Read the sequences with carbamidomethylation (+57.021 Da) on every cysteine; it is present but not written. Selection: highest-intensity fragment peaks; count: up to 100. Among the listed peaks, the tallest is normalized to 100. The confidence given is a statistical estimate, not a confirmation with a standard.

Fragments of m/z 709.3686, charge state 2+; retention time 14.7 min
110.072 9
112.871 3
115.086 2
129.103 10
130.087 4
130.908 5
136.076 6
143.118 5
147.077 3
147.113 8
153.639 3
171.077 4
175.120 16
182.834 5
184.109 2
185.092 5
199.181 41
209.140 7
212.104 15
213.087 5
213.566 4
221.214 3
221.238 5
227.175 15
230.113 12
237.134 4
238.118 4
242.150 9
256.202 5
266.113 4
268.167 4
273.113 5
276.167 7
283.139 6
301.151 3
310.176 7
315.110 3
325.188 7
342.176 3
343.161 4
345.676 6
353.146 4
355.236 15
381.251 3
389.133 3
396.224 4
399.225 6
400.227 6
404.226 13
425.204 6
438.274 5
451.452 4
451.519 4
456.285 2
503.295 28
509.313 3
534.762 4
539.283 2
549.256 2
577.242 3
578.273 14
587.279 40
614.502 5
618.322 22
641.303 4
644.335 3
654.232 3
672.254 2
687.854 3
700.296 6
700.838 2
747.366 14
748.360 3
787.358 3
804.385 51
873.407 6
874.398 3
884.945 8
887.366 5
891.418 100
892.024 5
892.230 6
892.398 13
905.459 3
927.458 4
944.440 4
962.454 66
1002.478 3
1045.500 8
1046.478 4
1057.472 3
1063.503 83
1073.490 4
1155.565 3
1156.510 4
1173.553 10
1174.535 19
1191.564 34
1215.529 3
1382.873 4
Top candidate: LIQTASGEDVQTR (confidence 99%)
Mods: none
Monoisotopic mass: 1416.7209 Da
Precursor mass error: +1.3 ppm
Matched intensity: 68%
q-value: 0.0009
Source protein: Importin subunit beta-4 (KAP123, P40069)
Residues: 126-138
Precursor neutral mass: 1416.723 Da
Cleavage: one end was not made by the enzyme
Residues the ladder does not order: none
Annotated peaks:
175.120,y1
276.167,y2
404.226,y3
503.295,y4
618.322,y5
747.366,y6
804.385,y7
891.418,y8
962.454,y9
1063.503,y10
1191.564,y11
227.175,b2
355.236,b3
456.285,b4
787.358,y7-17
873.407,y8-18
874.398,y8-17
944.440,y9-18
1045.500,y10-18
1046.478,y10-17
1173.553,y11-18
1174.535,y11-17
587.279,y11-18^2+
438.274,b4-18
509.313,b5-18
199.181,a2
212.104,internal QT-18
230.113,internal QT
242.150,internal IQ
283.139,internal QTA-18
301.151,internal QTA
343.161,internal DVQ
389.133,internal SGED

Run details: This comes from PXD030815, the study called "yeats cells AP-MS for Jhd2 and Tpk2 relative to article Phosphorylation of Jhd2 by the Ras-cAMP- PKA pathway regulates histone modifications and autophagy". Source species: Saccharomyces cerevisiae. Sample details: material: affinity-purified protein complexes from cell lysate; medium: YPD rich medium; time: grown to OD600 1.0; extract: anti-FLAG or IgG bead affinity purification, on-bead trypsin digest. Proteolysis: trypsin. Acquisition: HCD on Q Exactive HF.